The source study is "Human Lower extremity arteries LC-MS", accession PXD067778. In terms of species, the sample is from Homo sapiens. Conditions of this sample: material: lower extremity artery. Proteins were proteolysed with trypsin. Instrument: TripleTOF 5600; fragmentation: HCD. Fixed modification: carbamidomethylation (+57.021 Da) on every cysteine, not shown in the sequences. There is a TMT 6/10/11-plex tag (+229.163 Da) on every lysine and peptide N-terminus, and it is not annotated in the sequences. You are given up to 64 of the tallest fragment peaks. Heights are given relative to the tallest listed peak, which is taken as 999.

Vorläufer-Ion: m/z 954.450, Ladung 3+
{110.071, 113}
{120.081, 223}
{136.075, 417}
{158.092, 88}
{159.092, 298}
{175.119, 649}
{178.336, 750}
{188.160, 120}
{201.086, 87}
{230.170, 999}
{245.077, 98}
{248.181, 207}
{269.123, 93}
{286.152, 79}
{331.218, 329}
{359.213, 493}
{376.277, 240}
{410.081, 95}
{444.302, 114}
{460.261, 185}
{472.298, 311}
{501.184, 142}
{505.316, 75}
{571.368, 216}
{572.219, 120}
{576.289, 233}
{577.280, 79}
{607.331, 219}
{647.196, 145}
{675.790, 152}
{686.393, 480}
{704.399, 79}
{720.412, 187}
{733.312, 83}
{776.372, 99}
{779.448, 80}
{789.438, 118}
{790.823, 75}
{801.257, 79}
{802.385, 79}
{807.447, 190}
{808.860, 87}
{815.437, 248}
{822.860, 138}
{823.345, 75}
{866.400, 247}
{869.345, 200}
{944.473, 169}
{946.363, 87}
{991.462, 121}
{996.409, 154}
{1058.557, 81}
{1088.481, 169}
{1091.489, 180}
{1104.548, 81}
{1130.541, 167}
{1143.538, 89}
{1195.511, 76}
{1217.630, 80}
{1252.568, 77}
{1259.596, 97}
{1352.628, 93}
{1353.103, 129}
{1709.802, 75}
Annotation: 175.12 y1 +R, 576.29 y4 +SWQ, 776.37 y6 +AE, 991.46 y8 +SQ, 1104.55 y9 +L, 1217.63 y10 +L, 866.40 y14++, 1088.48 y18++, 1195.51 y20++ +VD, 359.21 b1 +E, 472.30 b2 +L, 571.37 b3 +V, 686.39 b4 +D, 815.44 b5 +E, 944.47 b6 +E, 1130.54 b8 +AD, 1259.60 b9 +E, 158.09 y1-NH3, 286.15 y2-NH3, 331.22 a1, 444.30 a2, 201.09 internal-EA, 245.08 internal-DE, 136.08 imm(Y), 159.09 imm(W), 230.17 whole tag
Proposed peptides:
1. ELVDEEADEAYELLSQAESWQR, carrying a sodium ion in place of a proton (+21.982 Da) at an undetermined site - probable, 90%
Neutral mass: 2860.328 Da